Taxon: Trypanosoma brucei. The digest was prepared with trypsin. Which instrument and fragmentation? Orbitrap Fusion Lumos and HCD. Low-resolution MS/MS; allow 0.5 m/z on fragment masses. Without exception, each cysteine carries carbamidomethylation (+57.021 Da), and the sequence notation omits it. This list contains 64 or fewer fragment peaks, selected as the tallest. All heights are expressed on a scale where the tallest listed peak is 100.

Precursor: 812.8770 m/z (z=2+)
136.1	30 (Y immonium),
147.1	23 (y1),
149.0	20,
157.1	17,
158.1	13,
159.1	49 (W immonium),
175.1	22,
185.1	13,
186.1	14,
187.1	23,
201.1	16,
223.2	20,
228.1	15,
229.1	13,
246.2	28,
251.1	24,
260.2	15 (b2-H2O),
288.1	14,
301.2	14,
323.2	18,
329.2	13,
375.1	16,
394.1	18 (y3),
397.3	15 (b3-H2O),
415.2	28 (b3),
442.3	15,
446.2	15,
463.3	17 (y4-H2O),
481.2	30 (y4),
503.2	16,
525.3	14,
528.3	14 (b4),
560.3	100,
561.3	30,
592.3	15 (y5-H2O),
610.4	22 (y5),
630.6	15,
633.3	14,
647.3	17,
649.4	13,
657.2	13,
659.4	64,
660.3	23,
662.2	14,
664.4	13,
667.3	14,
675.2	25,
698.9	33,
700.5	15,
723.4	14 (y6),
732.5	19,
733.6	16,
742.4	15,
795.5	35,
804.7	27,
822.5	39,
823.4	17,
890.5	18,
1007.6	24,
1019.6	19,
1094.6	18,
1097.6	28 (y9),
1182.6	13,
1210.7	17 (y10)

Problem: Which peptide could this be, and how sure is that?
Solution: NYHLSTWIESCSK
How sure: 99%

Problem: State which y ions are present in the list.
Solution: y1, y3, y4, y5, y6, y9 and y10.

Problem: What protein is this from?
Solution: RNA pseudouridylate synthase protein, putative (Tb09.160.5220, Q38EM9), residues 782 to 794.

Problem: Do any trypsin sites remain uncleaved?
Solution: Missed cleavages: none.

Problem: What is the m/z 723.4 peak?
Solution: You are looking at y6 at m/z 723.4, which corresponds to the last 6 residues (IESCSK), charge 1+.